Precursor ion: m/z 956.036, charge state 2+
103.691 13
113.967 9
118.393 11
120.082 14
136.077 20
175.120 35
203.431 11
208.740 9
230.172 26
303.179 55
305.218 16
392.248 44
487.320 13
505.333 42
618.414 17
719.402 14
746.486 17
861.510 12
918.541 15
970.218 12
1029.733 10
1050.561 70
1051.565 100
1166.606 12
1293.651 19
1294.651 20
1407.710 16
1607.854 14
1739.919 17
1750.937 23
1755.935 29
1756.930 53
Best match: (tmtpro)-SLIQDGYTALLEQR
Probability correct: 99%
Explained intensity: 48%
Bonds covered: 7 of 13
Protein: E3 ubiquitin-protein ligase TTC3 (Ttc3, O88196)
Species: Mus musculus
Fragment annotation: 136.077 (immonium Y); 175.120 (y1); 303.179 (y2); 305.218 (whole tag); 392.248 (b1); 487.320 (b2-18); 505.333 (b2); 618.414 (b3); 746.486 (b4); 861.510 (b5); 1050.561 (y9); 1293.651 (y11); 1294.651 (y11 isotope)

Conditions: Organism: Mus musculus. For digestion, trypsin was used. Instrument of acquisition: Orbitrap Fusion Lumos.